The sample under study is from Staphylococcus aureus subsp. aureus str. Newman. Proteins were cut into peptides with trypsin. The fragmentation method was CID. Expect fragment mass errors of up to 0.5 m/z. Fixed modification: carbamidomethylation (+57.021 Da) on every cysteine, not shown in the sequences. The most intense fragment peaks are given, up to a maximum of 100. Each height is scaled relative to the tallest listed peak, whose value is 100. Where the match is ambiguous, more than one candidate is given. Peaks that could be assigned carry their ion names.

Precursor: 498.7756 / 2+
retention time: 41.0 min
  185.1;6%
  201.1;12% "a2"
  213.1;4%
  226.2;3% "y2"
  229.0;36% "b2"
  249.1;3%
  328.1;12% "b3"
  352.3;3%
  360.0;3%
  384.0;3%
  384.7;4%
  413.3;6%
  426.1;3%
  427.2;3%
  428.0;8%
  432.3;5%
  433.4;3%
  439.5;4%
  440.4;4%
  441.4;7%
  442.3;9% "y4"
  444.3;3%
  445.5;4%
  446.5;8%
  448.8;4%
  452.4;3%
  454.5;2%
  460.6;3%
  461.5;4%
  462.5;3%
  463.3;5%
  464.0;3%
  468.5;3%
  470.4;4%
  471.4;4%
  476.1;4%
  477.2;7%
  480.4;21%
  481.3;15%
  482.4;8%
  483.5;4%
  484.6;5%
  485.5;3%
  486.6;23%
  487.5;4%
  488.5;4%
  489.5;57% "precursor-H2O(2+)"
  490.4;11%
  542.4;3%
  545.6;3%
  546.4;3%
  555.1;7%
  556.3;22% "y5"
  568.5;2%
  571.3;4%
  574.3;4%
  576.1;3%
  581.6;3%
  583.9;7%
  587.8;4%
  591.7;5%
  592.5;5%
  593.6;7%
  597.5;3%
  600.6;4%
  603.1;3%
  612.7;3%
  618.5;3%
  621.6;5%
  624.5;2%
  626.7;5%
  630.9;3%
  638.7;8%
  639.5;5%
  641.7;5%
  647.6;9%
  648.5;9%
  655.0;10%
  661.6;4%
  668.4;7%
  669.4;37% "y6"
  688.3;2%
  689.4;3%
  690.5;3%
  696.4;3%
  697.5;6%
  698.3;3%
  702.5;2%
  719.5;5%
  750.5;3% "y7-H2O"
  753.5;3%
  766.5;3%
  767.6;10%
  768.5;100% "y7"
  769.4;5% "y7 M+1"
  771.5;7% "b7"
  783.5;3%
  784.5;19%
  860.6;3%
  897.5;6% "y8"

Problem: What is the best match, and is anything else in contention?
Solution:
#1 VEVINTDAK(+8.01), probability 99%

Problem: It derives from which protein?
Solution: Uncharacterized protein (NWMN_1323, A0A0H3K8I5), residues 15 to 23.